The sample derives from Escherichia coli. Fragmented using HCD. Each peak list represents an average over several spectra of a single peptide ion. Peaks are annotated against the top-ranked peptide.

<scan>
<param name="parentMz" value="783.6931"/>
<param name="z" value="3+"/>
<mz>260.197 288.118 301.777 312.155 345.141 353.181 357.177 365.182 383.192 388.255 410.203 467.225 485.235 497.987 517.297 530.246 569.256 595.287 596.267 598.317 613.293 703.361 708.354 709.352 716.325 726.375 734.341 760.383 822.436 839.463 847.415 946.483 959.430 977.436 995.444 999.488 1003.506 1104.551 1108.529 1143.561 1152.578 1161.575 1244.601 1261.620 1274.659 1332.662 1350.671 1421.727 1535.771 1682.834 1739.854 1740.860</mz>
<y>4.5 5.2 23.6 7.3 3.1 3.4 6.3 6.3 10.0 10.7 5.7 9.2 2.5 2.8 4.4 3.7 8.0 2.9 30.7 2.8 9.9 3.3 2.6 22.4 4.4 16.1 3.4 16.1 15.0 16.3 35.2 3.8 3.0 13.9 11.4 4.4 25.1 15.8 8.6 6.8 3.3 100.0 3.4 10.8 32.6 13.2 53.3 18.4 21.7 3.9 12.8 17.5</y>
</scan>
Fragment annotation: 1161.575 y13, 847.415 y9, 1274.659 y14, 1003.506 y11, 1535.771 y16, 1421.727 y15, 1740.860 y18 M+1, 760.383 y8, 1104.551 y12, 977.436 b9-H3PO4, 1739.854 y18, 388.255 y4, 383.192 b4-H3PO4, 569.256 b6-H3PO4, 312.155 b3-H3PO4, 1143.561 y13-H2O, 260.197 y2, 517.297 y5, 716.325 b7-H3PO4, 1682.834 y17, 946.483 y10, 703.361 y7
Candidate: ELS(+79.97)AEGFNFIGTGVSGGEEGALK
Certainty: 85%
Alternative assignments: ELSAEGFNFIGT(+79.97)GVSGGEEGALK (15%)
Too few site-determining ions to place the modification firmly.
Chemical formula: C99H154N25O39P
Backbone bonds with an ion: 15 of 22